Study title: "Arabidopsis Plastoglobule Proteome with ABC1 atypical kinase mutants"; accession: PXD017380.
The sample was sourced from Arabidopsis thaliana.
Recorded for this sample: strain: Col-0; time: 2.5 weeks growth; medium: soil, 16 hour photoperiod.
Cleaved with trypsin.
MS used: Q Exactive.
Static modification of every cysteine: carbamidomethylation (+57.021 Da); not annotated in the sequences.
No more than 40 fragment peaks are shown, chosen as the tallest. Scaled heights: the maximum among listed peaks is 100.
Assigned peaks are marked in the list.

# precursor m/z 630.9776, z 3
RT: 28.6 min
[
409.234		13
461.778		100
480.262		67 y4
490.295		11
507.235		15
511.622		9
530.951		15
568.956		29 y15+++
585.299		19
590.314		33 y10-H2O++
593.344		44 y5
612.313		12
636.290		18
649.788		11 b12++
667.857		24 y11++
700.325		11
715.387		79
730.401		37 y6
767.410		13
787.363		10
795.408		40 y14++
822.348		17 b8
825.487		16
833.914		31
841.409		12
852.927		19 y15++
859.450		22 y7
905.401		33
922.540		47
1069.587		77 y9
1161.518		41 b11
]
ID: GEDGPTHQPIEHIASFR, 99%
Modifications: none; Formula: C82H123N25O27; Theoretical neutral mass: 1889.9020 Da; Error: +4.7 ppm; Share of listed intensity explained: 50%; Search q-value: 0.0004; Peptide ends: one end was not made by the enzyme